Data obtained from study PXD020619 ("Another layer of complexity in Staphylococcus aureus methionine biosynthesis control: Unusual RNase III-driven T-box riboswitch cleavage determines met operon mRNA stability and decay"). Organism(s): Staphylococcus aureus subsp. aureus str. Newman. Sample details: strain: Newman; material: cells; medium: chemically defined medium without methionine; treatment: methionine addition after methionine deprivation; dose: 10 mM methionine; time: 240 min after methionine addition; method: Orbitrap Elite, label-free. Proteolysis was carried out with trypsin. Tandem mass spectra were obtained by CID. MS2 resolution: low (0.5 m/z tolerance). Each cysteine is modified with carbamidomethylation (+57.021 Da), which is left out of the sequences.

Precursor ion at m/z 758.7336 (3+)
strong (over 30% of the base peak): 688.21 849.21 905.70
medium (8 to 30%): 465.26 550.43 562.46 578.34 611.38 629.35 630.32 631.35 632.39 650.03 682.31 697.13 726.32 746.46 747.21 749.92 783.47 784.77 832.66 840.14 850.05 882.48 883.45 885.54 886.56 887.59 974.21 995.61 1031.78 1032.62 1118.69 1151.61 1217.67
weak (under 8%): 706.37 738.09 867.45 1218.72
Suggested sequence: VIDHIGAGSVSDKLVGDHEAVR
Certainty: 0.99
Molecular formula: C97H160N30O33
Calculated monoisotopic mass: 2273.1764 Da
Error: +1.1 ppm
Bond coverage: 11 of 21
Organism: Staphylococcus aureus
Order not shown by the fragments: V1-I2, G6-A7, G8-D12, H18-R22
Labelled peaks: 465.26 [b4], 562.46 [y10^2], 578.34 [b5], 611.38 [y5], 650.03 [y19^3], 688.21 [y20^3 or b14-H2O^2], 697.13 [b14^2], 706.37 [b7], 726.32 [y6], 746.46 [b15^2], 783.47 [y7], 832.66 [b17^2], 840.14 [y17-H2O^2], 849.21 [y17^2], 882.48 [y8], 883.45 [y8+i], 905.70 [y18^2], 974.21 [y19^2], 995.61 [y9], 1031.78 [y20^2], 1151.61 [b12]